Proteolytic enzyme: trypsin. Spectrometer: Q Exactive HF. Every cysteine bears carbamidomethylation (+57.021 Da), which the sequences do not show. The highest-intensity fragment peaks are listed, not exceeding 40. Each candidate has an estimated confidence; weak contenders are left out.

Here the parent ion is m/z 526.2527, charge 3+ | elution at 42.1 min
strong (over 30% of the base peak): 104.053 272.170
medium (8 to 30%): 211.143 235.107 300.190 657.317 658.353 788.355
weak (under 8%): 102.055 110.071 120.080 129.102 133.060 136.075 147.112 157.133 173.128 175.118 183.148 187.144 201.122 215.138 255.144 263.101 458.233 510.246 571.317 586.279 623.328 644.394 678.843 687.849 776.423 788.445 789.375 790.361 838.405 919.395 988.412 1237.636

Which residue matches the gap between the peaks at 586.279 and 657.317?
A residue mass of 71.037, that of alanine (A), matches the observed gap of 71.038.

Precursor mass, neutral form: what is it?
1575.736 Da. Working: subtract the proton mass 1.00728 from the m/z, then multiply by 3.

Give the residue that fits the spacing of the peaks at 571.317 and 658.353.
Gap of 87.036 observed, consistent with residue mass 87.032 for serine (S).

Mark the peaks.
104.053 imm(M), 120.080 b2-18(2+), 173.128 int. SL-28, 175.118 y1, 201.122 int. SL, 255.144 y2-17, 272.170 y2, 458.233 y4, 571.317 y5, 586.279 b5, 657.317 b6, 658.353 y6, 788.355 b7, 919.395 b8, 988.412 b9-18

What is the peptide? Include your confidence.
KQDVDAMMSLADPR
ID confidence: firm, 99%
Competing matches: none found

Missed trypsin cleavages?
1: after K1.

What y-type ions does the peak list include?
y1, y2, y4, y5 and y6.

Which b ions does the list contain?
b5, b6, b7 and b8.